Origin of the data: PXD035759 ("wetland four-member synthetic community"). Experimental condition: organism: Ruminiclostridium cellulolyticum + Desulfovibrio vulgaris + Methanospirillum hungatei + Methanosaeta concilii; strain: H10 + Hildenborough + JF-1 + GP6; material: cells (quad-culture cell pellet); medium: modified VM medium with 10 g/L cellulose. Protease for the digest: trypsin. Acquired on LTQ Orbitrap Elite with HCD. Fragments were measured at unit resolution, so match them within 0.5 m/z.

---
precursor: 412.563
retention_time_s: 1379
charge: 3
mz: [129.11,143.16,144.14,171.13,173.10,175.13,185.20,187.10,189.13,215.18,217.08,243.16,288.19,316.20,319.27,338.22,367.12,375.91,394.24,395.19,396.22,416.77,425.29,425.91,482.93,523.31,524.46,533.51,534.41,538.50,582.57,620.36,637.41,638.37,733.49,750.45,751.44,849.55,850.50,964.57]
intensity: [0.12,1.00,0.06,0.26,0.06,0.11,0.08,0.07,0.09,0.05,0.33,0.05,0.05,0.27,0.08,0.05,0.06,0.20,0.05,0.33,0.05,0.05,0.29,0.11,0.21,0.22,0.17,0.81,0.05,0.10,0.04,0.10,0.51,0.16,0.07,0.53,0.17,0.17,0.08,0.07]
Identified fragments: 143.16 a2, 171.13 b2, 175.13 y1, 319.27 y5++, 338.22 y2, 375.91 y6++, 395.19 y3, 396.22 y3 iso1, 425.29 y7++, 482.93 y8++, 523.31 y4, 533.51 y9++, 620.36 y5-NH3, 637.41 y5, 638.37 y5 iso1, 733.49 y6-NH3, 750.45 y6, 751.44 y6 iso1, 849.55 y7, 850.50 y7 iso1, 964.57 y8
Likeliest peptide: AVTDVLNKGYR (confidence 99%)
PTMs: none; Share of listed intensity explained: 75%; Backbone bonds with an ion: 9 of 10; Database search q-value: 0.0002; Protein: 3-isopropylmalate dehydrogenase (leuB, B8I4G2); Residues: 321-331; Precursor neutral mass: 1234.667 Da